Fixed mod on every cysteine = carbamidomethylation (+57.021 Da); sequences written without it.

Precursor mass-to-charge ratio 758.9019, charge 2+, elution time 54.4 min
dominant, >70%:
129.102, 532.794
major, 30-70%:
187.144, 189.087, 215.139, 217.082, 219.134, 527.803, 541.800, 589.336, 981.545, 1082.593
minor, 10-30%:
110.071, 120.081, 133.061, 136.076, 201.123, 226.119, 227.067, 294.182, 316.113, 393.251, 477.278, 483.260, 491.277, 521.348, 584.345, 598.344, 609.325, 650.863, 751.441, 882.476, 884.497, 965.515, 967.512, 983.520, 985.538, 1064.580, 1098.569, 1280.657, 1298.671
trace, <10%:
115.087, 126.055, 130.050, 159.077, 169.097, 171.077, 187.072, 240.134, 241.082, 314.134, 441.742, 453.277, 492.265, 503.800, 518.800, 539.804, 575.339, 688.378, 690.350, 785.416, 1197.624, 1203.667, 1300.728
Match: SEPPVVKTEMVTIS [very high]
Modified residues: none; Chemical formula: C66H113N15O23S; Calculated mass: 1515.7854 Da; Mass error: +2.5 ppm; Cleavages seen: 6 of 13; From protein: Band 4.1-like protein 2 (EPB41L2, O43491); Location: 868-881; Species: Homo sapiens; Precursor neutral mass: 1515.789 Da; Residues whose order the peaks leave open: S1-E2, P4-V6, K7-E9, M10-V11, I13-S14
Peak identities: a2 189.087; y2-H2O 201.123; b2 217.082; y2 219.134; int. PPV 294.182; b3 314.134; int. PPVV 393.251; int. PPVVK 521.348; b6 609.325; y12²⁺ 650.863; b9 967.512; b11 1197.624; y11 1203.667; b12-H2O 1280.657; b12 1298.671; y12 1300.728

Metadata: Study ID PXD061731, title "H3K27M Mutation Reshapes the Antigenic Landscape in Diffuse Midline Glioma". Taxonomy: Homo sapiens. Was there a digestion step? No, the peptides were measured without protease treatment. Instrument: Orbitrap Exploris 480 (fragmentation by HCD).